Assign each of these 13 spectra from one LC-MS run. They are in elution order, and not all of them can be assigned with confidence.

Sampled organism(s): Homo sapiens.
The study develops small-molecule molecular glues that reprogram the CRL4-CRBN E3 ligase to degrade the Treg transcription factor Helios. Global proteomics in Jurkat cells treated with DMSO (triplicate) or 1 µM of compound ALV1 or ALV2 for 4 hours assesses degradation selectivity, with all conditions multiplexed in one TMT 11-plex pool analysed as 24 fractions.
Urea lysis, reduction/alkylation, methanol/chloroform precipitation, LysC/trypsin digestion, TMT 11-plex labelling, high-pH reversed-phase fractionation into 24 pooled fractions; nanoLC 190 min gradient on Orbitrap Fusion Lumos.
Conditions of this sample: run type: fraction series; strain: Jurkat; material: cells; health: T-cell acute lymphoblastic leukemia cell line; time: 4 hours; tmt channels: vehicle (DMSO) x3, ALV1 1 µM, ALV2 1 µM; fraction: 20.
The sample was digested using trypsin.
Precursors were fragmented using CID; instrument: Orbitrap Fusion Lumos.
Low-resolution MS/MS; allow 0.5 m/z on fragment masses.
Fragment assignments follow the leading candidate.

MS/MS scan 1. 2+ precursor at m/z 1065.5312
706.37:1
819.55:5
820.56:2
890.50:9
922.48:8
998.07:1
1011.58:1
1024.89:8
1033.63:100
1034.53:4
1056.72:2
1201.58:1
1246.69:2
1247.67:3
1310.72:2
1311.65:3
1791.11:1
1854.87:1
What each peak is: 1310.72 is y12, 706.37 is b6, 819.55 is b7 +L, 820.56 is b7 iso1
Matches: {"[+229.1629]-GPPGPALPATM[+15.9949]NNSSSETR picked at isotope +1": "tentative"}
Observed mass: 2129.048 Da (M+1 peak)

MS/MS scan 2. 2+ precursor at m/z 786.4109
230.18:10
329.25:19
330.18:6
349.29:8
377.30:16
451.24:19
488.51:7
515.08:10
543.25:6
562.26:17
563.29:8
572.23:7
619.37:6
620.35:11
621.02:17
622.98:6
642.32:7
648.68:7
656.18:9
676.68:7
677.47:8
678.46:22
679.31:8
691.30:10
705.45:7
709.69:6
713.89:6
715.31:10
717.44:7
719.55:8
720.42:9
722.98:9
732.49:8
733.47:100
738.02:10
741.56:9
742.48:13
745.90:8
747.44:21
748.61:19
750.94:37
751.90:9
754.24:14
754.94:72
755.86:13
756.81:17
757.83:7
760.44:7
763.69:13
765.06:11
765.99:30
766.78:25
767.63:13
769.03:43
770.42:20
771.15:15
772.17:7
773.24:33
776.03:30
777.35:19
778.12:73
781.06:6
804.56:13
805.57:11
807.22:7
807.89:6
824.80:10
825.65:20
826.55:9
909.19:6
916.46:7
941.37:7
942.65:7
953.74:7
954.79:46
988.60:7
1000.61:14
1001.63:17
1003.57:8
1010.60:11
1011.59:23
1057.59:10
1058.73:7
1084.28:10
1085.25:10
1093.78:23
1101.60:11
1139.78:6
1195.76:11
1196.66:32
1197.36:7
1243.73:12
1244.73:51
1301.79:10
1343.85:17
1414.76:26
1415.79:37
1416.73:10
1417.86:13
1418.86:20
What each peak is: 329.25 is y3 +GPR, 515.08 is y5 +GQ[+0.9840], 572.23 is y6 +G, 825.65 is y9 +GPV, 1010.60 is y12 +GGA, 1195.76 is y14 +GQ, 377.30 is b1 +[+229.1629]-F, 562.26 is b3 +GQ, 619.37 is b4 +G, 747.44 is b6 +GA, 804.56 is b7 +G, 1000.61 is b9 +PV, 1057.59 is b10 +G, 1243.73 is b12 +GQ[+0.9840], 349.29 is a1, 719.55 is a6, 777.35 is prec-H2O(2+), 826.55 is y9 iso1, 1058.73 is b10 iso1
Matches: {"[+229.1629]-FGQGGAGPVGGQ[+0.9840]GPR": "tentative"}
Observed mass: 1570.807 Da

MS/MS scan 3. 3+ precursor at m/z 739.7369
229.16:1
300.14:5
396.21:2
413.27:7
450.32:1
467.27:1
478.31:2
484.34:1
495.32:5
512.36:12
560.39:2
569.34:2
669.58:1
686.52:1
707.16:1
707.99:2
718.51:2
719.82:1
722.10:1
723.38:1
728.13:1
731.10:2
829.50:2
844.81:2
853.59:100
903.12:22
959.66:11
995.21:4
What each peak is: 853.59 is y15(2+), 903.12 is y16(2+) +V, 959.66 is y17(2+) +L, 995.21 is y18(2+) +A, 229.16 is b2 +NN, 300.14 is b3 +A, 413.27 is b4 +L, 512.36 is b5 +V, 829.50 is b17(2+), 495.32 is b5-NH3
Matches: {"NNALVPGTIQVNGHGGQPSK[+229.1629]": "fairly confident"}
Elemental formula: C92[13C]4H158N29[15N]O30
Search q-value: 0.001
Species: Homo sapiens
Observed mass: 2216.189 Da
Order not shown by the fragments: P6-Q17, P18-K20

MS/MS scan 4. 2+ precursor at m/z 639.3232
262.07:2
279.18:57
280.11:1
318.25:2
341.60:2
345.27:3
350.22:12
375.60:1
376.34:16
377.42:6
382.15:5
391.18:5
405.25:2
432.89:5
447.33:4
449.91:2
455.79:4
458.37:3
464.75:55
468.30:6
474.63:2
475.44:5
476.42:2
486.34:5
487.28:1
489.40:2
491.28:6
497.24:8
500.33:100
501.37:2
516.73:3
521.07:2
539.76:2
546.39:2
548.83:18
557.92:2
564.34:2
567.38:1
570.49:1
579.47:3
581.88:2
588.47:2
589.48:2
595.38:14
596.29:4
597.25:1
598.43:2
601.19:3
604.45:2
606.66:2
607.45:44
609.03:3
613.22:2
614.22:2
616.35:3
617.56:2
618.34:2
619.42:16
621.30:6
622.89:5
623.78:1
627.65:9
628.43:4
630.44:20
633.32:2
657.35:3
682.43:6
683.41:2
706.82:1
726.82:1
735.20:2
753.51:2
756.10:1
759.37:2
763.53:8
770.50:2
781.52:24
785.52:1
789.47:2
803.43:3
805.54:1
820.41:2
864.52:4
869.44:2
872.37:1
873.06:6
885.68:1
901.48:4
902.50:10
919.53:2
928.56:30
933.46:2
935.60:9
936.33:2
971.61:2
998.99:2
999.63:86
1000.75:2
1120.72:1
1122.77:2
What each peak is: 279.18 is y2 +PY, 350.22 is y3 +A, 497.24 is y4 +M[+15.9949], 820.41 is y7 +HSV, 345.27 is b1 +[+229.1629]-D, 458.37 is b2 +L, 595.38 is b3 +H, 682.43 is b4 +S, 781.52 is b5 +V, 928.56 is b6 +M[+15.9949], 464.75 is b6(2+), 999.63 is b7 +A, 500.33 is b7(2+), 548.83 is b8(2+) +P, 763.53 is b5-H2O, 753.51 is a5, 971.61 is a7, 630.44 is prec-H2O(2+), 1000.75 is b7 iso1
Matches: {"[+229.1629]-DLHSVM[+15.9949]APY": "confident"}
Elemental formula: C54[13C]4H89N12[15N]O17S
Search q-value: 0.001
Species: Homo sapiens
Observed mass: 1276.632 Da
Termini: one end was not made by the enzyme
Order not shown by the fragments: none

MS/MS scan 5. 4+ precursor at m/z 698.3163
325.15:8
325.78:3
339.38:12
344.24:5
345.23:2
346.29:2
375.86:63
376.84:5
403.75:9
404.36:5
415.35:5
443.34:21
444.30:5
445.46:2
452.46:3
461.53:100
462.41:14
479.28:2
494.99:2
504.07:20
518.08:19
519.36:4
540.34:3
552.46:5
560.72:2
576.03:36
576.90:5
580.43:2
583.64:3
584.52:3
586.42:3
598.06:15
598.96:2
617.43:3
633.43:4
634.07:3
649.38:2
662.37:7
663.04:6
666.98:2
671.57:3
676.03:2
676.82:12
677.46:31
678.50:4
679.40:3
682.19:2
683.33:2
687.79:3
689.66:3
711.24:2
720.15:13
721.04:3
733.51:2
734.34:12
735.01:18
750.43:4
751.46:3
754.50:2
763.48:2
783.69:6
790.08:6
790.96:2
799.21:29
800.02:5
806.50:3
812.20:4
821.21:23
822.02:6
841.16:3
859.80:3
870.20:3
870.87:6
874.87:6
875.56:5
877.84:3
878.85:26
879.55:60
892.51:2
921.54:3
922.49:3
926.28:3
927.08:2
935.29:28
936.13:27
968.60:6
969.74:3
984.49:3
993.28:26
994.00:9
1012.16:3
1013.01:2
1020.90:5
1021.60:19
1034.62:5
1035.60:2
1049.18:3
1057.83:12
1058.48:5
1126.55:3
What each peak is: none
Matches: not identified
Observed mass: 2789.236 Da

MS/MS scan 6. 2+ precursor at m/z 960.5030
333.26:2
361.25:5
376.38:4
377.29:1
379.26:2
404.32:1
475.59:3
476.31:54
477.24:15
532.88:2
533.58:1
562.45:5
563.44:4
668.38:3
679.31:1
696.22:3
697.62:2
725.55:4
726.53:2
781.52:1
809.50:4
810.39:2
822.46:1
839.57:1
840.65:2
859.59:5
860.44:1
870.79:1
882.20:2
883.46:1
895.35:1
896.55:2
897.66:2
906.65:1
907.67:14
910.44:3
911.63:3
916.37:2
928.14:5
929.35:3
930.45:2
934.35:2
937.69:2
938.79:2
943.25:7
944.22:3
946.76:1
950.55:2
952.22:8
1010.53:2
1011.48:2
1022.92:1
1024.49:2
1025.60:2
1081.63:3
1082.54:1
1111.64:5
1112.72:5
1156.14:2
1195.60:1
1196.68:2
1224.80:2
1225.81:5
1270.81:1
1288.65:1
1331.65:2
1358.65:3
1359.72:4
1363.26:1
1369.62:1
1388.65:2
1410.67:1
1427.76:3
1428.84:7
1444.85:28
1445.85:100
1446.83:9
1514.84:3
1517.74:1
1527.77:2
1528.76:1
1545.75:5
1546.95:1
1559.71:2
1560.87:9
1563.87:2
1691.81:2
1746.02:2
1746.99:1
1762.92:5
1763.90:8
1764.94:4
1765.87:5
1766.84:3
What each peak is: 376.38 is y1 +K[+229.1629], 562.45 is y3 +SV, 725.55 is y4 +Y, 839.57 is y5 +N, 910.44 is y6 +A, 1111.64 is y8 +SN, 1224.80 is y9 +I, 1444.85 is y11 +GY, 361.25 is b1 +[+229.1629]-M, 476.31 is b2 +N[+0.9840], 809.50 is b5 +GYI, 896.55 is b6 +S, 1010.53 is b7 +N, 1081.63 is b8 +A, 1195.60 is b9 +N, 1358.65 is b10 +Y, 1445.85 is b11 +S, 1428.84 is b11-NH3, 1527.77 is b12-NH3, 333.26 is a1, 668.38 is a4, 377.29 is y1 iso1, 477.24 is b2 iso1, 726.53 is y4 iso1, 810.39 is b5 iso1, 1082.54 is b8 iso1, 1112.72 is y8 iso1, 1446.83 is b11 iso1, 1528.76 is b12-NH3 iso1
Matches: {"[+229.1629]-MN[+0.9840]GYISNANYSVK[+229.1629]": "confident"}
Elemental formula: C79[13C]8H136N18[15N]2O26S
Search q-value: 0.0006
Species: Homo sapiens
Observed mass: 1918.991 Da
Order not shown by the fragments: G3-Y4

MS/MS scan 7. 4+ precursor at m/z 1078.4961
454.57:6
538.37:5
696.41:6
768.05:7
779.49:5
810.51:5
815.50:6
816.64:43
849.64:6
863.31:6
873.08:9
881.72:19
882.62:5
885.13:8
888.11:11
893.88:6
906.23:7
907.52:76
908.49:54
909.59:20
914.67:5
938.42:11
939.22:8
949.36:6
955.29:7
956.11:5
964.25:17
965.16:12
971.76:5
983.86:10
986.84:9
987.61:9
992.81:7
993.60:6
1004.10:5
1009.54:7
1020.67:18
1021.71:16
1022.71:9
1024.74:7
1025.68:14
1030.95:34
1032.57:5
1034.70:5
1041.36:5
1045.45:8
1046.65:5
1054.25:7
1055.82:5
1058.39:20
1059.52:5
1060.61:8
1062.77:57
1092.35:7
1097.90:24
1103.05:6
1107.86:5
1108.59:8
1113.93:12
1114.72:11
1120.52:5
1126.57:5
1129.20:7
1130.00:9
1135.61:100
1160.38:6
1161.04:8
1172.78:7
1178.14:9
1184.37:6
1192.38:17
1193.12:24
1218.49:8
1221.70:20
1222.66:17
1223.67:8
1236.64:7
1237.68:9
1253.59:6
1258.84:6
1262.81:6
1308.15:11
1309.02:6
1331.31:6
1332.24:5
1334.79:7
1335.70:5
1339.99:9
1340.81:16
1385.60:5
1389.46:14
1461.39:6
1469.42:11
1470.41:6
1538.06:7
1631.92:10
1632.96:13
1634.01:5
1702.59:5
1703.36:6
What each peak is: 696.41 is y3 +C[+57.0215]C[+57.0215]K[+229.1629], 810.51 is y4 +N, 907.52 is y5 +P, 1020.67 is y6 +L, 1221.70 is y8 +SN, 1334.79 is y9 +I, 1631.92 is y12 +PSL, 816.64 is y12(2+), 885.13 is y13(2+) +H, 964.25 is y15(2+) +GT, 779.49 is b4, 1236.64 is b8, 881.72 is b12(2+), 938.42 is b13(2+) +L, 1192.38 is b17(2+), 1339.99 is b20(2+) +GTH, 908.49 is y5 iso1, 1222.66 is y8 iso1, 1335.70 is y9 iso1
Matches: {"[+229.1629]-M[+15.9949]C[+57.0215]LESLQEHC[+57.0215]NNLYDDDGTHPSLISNLPNC[+57.0215]C[+57.0215]K[+229.1629] picked at isotope +2": "doubtful", "[+229.1629]-M[+15.9949]C[+57.0215]LESLQEHC[+57.0215]NN[+0.9840]LYDDDGTHPSLISNLPNC[+57.0215]C[+57.0215]K[+229.1629] picked at isotope +1": "doubtful", "[+229.1629]-M[+15.9949]C[+57.0215]LESLQEHC[+57.0215]N[+0.9840]NLYDDDGTHPSLISNLPNC[+57.0215]C[+57.0215]K[+229.1629] picked at isotope +1": "doubtful", "[+229.1629]-M[+15.9949]C[+57.0215]LESLQEHC[+57.0215]NNLYDDDGTHPSLISN[+0.9840]LPNC[+57.0215]C[+57.0215]K[+229.1629] picked at isotope +1": "doubtful"}
Either deamidation, or the instrument picked a heavier isotope.
Species: Homo sapiens
Observed mass: 4309.955 Da (M+2 peak)

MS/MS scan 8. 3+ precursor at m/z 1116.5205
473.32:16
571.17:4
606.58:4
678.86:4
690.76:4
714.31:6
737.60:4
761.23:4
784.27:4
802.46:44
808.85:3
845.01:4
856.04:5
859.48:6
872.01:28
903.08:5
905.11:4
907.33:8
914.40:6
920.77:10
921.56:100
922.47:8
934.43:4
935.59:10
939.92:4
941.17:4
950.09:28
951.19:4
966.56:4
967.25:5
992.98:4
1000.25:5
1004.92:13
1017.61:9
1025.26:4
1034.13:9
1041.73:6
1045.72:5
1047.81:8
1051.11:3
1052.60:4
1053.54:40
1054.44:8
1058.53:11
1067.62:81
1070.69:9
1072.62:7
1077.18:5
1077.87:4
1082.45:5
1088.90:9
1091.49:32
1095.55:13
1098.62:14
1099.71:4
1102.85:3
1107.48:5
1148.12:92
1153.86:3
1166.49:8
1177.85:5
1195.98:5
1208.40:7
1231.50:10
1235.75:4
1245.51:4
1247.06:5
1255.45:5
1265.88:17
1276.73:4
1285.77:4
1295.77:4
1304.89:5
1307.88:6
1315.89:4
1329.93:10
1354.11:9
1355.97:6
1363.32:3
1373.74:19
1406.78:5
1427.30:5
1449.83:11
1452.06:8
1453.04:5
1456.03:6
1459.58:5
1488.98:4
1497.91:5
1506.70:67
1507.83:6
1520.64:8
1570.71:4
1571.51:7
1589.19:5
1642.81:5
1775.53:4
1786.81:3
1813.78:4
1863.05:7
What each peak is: 1053.54 is y10, 1166.49 is y11 +I, 1449.83 is y14 +PAD, 1506.70 is y15 +G, 1363.32 is y27(2+), 1098.62 is b8, 872.01 is b14(2+), 921.56 is b15(2+) +V, 950.09 is b16(2+) +G, 1034.13 is b18(2+) +PA, 1091.49 is b19(2+) +D, 1148.12 is b20(2+) +I, 1276.73 is b22(2+) +PC[+57.0215], 1520.64 is b27(2+), 1571.51 is b28(2+) +T, 1354.11 is y27-H2O(2+), 1070.69 is a8, 1054.44 is y10 iso1, 1099.71 is b8 iso1, 1507.83 is y15 iso1
Matches: {"[+229.1629]-YTELPHGAISEDQ[+0.9840]AVGPADIPC[+57.0215]DSTGQTST": "fairly confident"}
Elemental formula: C138[13C]4H220N35[15N]O55S
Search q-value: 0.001
Species: Homo sapiens
Observed mass: 3346.540 Da
Order not shown by the fragments: Y1-E3, L4-A8, I9-A14, P17-A18, P21-C22, D23-Q27, S29-T30

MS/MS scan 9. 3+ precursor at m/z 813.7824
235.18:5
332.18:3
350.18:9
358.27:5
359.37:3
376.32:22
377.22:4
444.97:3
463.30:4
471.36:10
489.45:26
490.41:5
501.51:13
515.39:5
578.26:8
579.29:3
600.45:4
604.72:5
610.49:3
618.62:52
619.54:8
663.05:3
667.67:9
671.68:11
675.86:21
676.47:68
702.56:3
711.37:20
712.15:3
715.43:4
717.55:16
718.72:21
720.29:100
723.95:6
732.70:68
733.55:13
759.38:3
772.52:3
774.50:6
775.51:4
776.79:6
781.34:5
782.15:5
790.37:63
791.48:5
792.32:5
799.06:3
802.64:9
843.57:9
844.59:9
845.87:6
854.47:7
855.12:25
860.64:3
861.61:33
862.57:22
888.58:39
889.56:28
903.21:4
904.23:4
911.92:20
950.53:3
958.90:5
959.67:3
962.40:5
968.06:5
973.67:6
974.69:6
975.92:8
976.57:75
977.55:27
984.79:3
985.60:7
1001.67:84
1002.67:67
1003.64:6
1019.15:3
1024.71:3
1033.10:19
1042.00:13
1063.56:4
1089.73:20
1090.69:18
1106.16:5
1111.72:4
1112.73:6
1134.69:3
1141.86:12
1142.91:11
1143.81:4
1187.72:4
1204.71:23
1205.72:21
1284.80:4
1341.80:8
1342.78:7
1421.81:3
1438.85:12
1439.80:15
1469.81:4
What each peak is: 376.32 is y1 +K[+229.1629], 489.45 is y2 +L, 861.61 is y5 +ENE, 976.57 is y6 +D, 1089.73 is y7 +I, 1204.71 is y8 +D, 1341.80 is y9 +H, 671.68 is y9(2+), 1438.85 is y10 +P, 720.29 is y10(2+), 1042.00 is y16(2+), 358.27 is b1 +[+229.1629]-Q, 471.36 is b2 +L, 717.55 is b4 +FV, 774.50 is b5 +G, 888.58 is b6 +N, 1001.67 is b7 +L, 501.51 is b7(2+), 675.86 is b10(2+) +PHD, 732.70 is b11(2+) +I, 790.37 is b12(2+) +D, 843.57 is y5-H2O, 844.59 is y5-NH3, 1187.72 is y8-NH3, 1421.81 is y10-NH3, 860.64 is a6, 973.67 is a7, 618.62 is b9(2+) or y3, 911.92 is y14(2+) or b14(2+), 975.92 is b15(2+) or y15-H2O(2+), 377.22 is y1 iso1, 490.41 is y2 iso1, 862.57 is y5 iso1, 889.56 is b6 iso1, 977.55 is y6 iso1, 1002.67 is b7 iso1, 1205.72 is y8 iso1, 1342.78 is y9 iso1
Matches: {"[+229.1629]-QLFVGNLPHDIDENELK[+229.1629]": "confident"}
Elemental formula: C104[13C]8H177N25[15N]2O33
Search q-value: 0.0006
Species: Homo sapiens
Observed mass: 2438.325 Da
Termini: one end was not made by the enzyme
Order not shown by the fragments: F3-V4, E13-E15

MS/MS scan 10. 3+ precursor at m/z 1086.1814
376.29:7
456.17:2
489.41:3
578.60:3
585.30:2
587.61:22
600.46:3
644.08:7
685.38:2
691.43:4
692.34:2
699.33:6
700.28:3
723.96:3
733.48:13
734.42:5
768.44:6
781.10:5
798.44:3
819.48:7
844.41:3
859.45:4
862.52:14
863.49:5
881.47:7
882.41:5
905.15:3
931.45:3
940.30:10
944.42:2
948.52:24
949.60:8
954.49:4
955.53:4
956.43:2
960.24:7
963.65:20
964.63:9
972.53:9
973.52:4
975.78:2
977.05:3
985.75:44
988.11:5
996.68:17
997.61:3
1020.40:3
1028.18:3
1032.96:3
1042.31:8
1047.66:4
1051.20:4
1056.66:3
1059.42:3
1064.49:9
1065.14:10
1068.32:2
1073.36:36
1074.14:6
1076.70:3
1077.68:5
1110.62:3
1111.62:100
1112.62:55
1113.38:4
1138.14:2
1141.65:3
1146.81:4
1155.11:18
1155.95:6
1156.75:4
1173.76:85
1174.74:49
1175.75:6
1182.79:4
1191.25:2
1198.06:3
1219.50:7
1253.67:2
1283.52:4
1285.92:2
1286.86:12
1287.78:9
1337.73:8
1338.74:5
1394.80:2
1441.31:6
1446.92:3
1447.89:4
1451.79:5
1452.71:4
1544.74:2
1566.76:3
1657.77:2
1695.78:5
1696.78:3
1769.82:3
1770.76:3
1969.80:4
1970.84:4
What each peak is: 376.29 is y1 +K[+229.1629], 489.41 is y2 +L, 733.48 is y4 +DE, 862.52 is y5 +E, 963.65 is y6 +T, 1076.70 is y7 +L, 1173.76 is y8 +P, 587.61 is y8(2+), 1286.86 is y9 +L, 1446.92 is y10 +C[+57.0215], 723.96 is y10(2+), 781.10 is y11(2+) +N, 960.24 is y14(2+) +NDE, 1073.36 is y16(2+) +PE, 691.43 is b4, 819.48 is b5 +Q, 948.52 is b6 +E, 1111.62 is b7 +Y, 1337.73 is b9 +PE, 1451.79 is b10 +N, 1566.76 is b11 +D, 1695.78 is b12 +E, 1969.80 is b14 +NC[+57.0215], 985.75 is b14(2+), 600.46 is y3-H2O, 1138.14 is b17-H2O(2+), 1064.49 is y16-H2O(2+) or y16-NH3(2+), 692.34 is b4 iso1, 734.42 is y4 iso1, 863.49 is y5 iso1, 949.60 is b6 iso1, 964.63 is y6 iso1, 1112.62 is b7 iso1, 1174.74 is y8 iso1, 1287.78 is y9 iso1, 1338.74 is b9 iso1, 1452.71 is b10 iso1, 1696.78 is b12 iso1, 1970.84 is b14 iso1
Matches: {"[+229.1629]-AM[+15.9949]GWQEYPENDENC[+57.0215]LPLTEDELK[+229.1629] picked at isotope +1": "tentative", "[+229.1629]-AM[+15.9949]GWQEYPENDEN[+0.9840]C[+57.0215]LPLTEDELK[+229.1629]": "doubtful", "[+229.1629]-AM[+15.9949]GWQEYPEN[+0.9840]DENC[+57.0215]LPLTEDELK[+229.1629]": "doubtful"}
Either deamidation, or the instrument picked a heavier isotope.
Species: Homo sapiens
Observed mass: 3255.522 Da (M+1 peak)

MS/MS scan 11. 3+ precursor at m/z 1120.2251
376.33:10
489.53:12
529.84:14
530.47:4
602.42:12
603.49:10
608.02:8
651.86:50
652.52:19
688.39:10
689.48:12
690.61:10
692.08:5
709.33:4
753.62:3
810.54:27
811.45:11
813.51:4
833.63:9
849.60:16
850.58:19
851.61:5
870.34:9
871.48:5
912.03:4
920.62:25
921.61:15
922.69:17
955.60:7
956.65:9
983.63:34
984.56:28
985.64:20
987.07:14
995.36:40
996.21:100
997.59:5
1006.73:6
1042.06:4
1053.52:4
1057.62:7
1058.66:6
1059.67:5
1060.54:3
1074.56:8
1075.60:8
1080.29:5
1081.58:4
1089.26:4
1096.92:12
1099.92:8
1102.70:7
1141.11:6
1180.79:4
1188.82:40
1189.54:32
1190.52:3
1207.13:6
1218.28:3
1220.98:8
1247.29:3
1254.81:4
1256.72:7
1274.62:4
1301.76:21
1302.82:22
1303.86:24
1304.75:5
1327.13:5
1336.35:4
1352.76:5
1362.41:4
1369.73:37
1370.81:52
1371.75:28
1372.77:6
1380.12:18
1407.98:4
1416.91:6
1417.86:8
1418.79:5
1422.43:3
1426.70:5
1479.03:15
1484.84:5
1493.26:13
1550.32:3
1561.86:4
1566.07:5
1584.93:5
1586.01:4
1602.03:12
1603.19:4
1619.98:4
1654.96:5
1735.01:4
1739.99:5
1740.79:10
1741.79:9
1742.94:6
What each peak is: 376.33 is y1 +K[+229.1629], 489.53 is y2 +L, 689.48 is y4 +SI, 849.60 is y5 +C[+57.0215], 920.62 is y6 +A, 1057.62 is y7 +H, 1301.76 is y9 +PF, 651.86 is y9(2+), 1416.91 is y10 +D, 995.36 is y16(2+), 813.51 is b6, 983.63 is b8 +GI, 1254.81 is b11 +PSS, 1369.73 is b12 +D, 1739.99 is b16, 1352.76 is b12-NH3, 955.60 is a8, 602.42 is b4 or y3, 870.34 is b16(2+) or b7, 921.61 is y6 iso1, 1058.66 is y7 iso1
Matches: {"[+229.1629]-SSPTPNGIPSSDPASDAMDPFHAC[+57.0215]SILK[+229.1629] picked at isotope +1": "confident"}
Elemental formula: C139[13C]8H231N35[15N]2O48S2
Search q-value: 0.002
Species: Homo sapiens
Observed mass: 3357.653 Da (M+1 peak)
Order not shown by the fragments: S1-N6, G7-I8, P9-S11, P13-D16, A17-M18, P20-F21, S25-I26

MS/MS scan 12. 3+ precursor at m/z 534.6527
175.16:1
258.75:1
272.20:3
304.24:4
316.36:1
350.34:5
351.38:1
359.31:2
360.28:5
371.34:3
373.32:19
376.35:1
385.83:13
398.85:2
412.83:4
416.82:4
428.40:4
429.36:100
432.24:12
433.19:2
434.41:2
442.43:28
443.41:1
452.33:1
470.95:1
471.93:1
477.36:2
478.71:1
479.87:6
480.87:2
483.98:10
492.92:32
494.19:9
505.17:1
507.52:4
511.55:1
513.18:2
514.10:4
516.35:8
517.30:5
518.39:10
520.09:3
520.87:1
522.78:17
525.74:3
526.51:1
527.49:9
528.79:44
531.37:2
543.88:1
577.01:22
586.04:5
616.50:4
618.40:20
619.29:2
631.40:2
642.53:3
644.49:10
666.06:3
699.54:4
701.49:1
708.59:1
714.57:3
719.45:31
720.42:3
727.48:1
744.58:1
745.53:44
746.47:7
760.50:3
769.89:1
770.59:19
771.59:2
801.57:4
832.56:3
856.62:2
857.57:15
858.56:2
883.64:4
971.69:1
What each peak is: 304.24 is y2 +Q[+0.9840]R, 432.24 is y3 +Q, 531.37 is y4 +V, 618.40 is y5 +S, 719.45 is y6 +T, 360.28 is y6(2+), 832.56 is y7 +I, 416.82 is y7(2+), 642.53 is b4, 699.54 is b5 +G, 770.59 is b6 +A, 385.83 is b6(2+), 883.64 is b7 +I, 442.43 is b7(2+), 492.92 is b8(2+) +T, 586.04 is b10(2+) +SV, 714.57 is b12(2+) +QQ[+0.9840], 483.98 is b8-H2O(2+), 527.49 is b9-H2O(2+), 577.01 is b10-H2O(2+), 528.79 is prec-H2O(3+), 433.19 is y3 iso1, 619.29 is y5 iso1, 720.42 is y6 iso1, 771.59 is b6 iso1
Matches: {"[+229.1629]-LSVLGAITSVQQ[+0.9840]R": "leaning", "[+229.1629]-LSVLGAITSVQ[+0.9840]QR": "doubtful"}
These differ only in where the modification sits.
Species: Homo sapiens
Observed mass: 1600.936 Da

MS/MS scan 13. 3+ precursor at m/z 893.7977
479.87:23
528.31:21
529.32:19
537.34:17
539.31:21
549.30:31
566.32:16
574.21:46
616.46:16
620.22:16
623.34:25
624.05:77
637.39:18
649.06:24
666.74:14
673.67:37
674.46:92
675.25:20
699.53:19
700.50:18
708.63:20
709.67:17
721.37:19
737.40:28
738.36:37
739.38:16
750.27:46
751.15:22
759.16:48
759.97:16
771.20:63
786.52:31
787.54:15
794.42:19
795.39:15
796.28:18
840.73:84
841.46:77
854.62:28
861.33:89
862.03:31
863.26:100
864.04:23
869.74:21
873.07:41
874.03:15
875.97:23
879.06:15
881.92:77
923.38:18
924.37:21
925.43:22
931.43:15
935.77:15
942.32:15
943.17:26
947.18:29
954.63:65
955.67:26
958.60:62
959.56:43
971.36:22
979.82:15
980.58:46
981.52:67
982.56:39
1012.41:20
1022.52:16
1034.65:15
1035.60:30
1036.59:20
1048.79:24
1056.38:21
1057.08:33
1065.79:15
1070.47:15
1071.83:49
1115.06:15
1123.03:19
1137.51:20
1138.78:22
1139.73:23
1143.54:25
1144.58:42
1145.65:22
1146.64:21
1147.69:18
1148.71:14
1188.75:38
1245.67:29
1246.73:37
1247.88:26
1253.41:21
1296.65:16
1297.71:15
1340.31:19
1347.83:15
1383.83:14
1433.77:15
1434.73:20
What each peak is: 958.60 is y8, 1071.83 is y9 +L, 1296.65 is y11 +PQ, 649.06 is y11(2+), 771.20 is y13(2+) +PM[+15.9949], 863.26 is y15(2+) +PS, 947.18 is y17(2+) +PA, 673.67 is b5, 786.52 is b6 +L, 954.63 is b8 +PA, 1138.78 is b10 +PS, 1123.03 is b20(2+), 861.33 is b15(2+) or y7, 787.54 is b6 iso1, 955.67 is b8 iso1, 959.56 is y8 iso1, 1297.71 is y11 iso1
Matches: {"[+229.1629]-AGSVELPAPSPM[+15.9949]PQLPPDTLEMR picked at isotope +1": "leaning"}
Observed mass: 2678.371 Da (M+1 peak)